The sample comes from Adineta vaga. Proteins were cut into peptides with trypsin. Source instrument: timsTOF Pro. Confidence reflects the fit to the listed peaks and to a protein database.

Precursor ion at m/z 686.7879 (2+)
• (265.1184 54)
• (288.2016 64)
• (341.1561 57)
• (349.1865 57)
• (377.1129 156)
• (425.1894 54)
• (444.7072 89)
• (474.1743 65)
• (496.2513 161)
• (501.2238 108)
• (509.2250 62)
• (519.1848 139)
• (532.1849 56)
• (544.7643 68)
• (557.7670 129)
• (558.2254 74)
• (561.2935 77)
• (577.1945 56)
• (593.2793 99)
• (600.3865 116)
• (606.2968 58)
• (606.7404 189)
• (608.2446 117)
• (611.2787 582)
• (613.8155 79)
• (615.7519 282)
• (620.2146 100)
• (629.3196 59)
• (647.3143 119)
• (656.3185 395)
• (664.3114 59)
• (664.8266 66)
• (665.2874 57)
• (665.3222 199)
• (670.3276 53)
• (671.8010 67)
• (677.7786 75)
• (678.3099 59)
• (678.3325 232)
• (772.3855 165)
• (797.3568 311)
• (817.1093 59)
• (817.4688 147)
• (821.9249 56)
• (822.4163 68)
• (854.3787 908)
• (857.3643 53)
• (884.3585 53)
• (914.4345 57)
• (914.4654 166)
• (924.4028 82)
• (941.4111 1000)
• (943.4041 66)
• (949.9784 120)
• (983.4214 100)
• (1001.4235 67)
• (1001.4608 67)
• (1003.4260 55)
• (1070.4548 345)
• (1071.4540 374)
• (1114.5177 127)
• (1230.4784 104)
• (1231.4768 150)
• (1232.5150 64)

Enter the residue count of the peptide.
The peptide has 12 residues.

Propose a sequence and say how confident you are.
AAC(cam)ESGWDFSSR
Assignment confidence: almost certain
Other candidates: none found

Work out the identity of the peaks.
y8 (941.4111), y7 (854.3787), y5 (611.2787), y9+i (1071.4540), y9 (1070.4548), y6 (797.3568), y10(2+) (615.7519), y10-H2O(2+) (606.7404), y4 (496.2513), internal C(cam)ES (377.1129), y10+i (1231.4768), b5 (519.1848), y10 (1230.4784), parent-H2O(2+) (677.7786), y3 (349.1865)

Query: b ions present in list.
b5.